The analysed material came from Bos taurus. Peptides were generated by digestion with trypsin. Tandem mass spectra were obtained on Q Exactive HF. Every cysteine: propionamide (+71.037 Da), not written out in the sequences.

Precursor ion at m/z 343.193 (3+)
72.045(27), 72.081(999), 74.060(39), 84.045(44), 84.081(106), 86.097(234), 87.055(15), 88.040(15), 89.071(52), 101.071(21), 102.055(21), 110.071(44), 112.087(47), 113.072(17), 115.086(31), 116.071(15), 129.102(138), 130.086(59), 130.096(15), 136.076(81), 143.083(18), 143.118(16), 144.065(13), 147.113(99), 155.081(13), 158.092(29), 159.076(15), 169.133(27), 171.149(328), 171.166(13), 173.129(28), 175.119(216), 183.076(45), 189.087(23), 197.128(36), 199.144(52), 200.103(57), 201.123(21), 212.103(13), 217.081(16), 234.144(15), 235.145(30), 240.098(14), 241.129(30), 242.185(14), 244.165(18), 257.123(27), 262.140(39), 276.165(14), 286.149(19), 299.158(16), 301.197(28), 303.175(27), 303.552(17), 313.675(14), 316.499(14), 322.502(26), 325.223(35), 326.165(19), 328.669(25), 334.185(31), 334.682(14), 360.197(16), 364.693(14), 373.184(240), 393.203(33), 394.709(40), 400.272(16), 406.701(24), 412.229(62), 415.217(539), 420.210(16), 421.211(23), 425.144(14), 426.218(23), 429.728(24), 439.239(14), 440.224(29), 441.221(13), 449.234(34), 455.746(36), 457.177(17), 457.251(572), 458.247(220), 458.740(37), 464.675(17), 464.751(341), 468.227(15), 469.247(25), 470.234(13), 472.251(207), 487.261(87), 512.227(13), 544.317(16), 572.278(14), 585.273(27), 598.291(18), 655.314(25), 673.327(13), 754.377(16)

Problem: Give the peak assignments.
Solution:
175.119	y1+
303.175	y2+
360.197	y3+
457.251	y4+
572.278	y5+
364.693	y6++
415.217	y7++
464.751	y8++
199.144	b2+
158.092	y1-NH3+
286.149	y2-NH3+
439.239	y4-H2O+
440.224	y4-NH3+
406.701	y7-NH3++
455.746	y8-H2O++
171.149	a2+
155.081	PG internal
173.129	VT-CO internal
201.123	VT internal
373.184	TRD internal
470.234	TRDP internal
472.251	VTRD internal
72.081	immonium V
74.060	immonium T
84.045	immonium Q-NH3
88.040	immonium D
101.071	immonium Q
112.087	immonium R-NH3

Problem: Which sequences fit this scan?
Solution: VVTRDPGQR
Reliability: 99%

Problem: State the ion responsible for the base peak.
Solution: Identity of m/z 72.081: immonium V - the immonium ion of valine.

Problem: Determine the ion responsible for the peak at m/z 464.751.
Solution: m/z 464.751, ion y8++, the last 8 residues (VTRDPGQR), charge 2+.